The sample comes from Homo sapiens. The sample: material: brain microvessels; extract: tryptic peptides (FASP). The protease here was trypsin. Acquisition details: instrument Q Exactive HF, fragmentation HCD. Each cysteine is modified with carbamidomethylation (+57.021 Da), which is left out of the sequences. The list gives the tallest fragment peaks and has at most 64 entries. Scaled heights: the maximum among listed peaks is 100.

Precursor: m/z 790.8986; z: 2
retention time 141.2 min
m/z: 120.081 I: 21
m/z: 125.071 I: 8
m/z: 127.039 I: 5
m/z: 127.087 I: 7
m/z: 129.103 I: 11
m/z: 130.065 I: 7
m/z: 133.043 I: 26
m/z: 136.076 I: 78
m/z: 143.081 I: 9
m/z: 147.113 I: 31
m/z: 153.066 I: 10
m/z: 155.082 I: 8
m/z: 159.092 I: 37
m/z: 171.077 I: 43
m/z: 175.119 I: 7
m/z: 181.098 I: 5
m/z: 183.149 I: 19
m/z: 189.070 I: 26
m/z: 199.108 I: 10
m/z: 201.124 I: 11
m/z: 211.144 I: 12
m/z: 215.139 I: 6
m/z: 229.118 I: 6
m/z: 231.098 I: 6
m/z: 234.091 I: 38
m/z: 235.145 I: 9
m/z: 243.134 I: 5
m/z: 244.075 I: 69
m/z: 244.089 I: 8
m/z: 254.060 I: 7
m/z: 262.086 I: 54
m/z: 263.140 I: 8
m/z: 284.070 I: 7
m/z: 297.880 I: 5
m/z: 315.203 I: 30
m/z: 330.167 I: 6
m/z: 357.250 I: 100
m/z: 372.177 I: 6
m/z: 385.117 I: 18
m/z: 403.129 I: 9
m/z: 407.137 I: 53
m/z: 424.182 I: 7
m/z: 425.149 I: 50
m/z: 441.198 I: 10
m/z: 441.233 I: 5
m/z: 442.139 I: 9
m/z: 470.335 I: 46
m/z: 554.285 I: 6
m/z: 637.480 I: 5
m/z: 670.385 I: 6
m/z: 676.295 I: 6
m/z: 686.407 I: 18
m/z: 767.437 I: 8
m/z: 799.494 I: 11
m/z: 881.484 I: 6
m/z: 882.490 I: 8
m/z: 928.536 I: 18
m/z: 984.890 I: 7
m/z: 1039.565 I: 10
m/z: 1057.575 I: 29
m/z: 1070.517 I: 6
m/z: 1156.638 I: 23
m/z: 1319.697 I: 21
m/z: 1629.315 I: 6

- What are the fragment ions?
  y1-H2O 129.10
a1 133.04
imm. Y 136.08
y1 147.11
internal-LP-CO 183.15
internal-VE-CO 201.12
internal-LP 211.14
internal-IT 215.14
internal-VE 229.12
a2 234.09
internal-YV-CO 235.15
internal-EI 243.13
b2-H2O 244.08
b2 262.09
internal-YV 263.14
internal-ITD 330.17
y3 357.25
internal-EEI 372.18
b3-H2O 407.14
b3 425.15
y4 470.34
y6 686.41
y7 799.49
y8 928.54
y9-H2O 1039.57
y9 1057.58
y10 1156.64
y11 1319.70

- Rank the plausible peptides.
  CTYVEEITDLPIK
Est. probability: 0.99

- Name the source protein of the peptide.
  26S proteasome non-ATPase regulatory subunit 12 (PSMD12, O00232), residues 109 to 121.

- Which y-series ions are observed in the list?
  y1, y3, y4, y6, y7, y8, y9, y10 and y11.